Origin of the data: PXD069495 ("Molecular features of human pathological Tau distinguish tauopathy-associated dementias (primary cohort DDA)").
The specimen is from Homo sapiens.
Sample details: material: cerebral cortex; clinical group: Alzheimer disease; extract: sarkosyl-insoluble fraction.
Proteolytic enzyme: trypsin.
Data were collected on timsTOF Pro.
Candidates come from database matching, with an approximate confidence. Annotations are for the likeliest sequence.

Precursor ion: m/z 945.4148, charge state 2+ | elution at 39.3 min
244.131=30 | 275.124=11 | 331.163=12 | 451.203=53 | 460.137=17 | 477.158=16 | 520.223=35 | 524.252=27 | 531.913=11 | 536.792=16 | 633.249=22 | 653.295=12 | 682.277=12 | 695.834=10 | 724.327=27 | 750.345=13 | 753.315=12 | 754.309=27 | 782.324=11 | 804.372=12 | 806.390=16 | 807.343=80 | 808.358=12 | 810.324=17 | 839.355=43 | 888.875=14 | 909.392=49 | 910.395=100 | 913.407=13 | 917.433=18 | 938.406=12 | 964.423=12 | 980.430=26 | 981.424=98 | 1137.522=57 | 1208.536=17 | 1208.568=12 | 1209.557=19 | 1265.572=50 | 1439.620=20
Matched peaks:
- 524.252: y4
- 653.295: y5
- 724.327: y6
- 839.355: y7
- 910.395: y8
- 981.424: y9
- 1137.522: y11
- 1208.568: y12
- 1265.572: y13
- 1439.620: y14
- 807.343: y15²⁺
- 888.875: y16²⁺
- 451.203: b3
- 682.277: b5
- 753.315: b6
- 810.324: b7
- 909.392: b8
- 980.430: b9
- 917.433: y9-CH4SO
- 964.423: y9-NH3
- 477.158: internal-C[+71.0371]C[+71.0371]GA
Candidates:
1) IYC[+71.0371]C[+71.0371]GAGVAADAEM[+15.9949]TTR, firm
Explained intensity: 70%
Bond coverage: 13 of 16
Protein's organism: Homo sapiens
Observed mass: 1888.815 Da
Order not shown by the fragments: M14-R17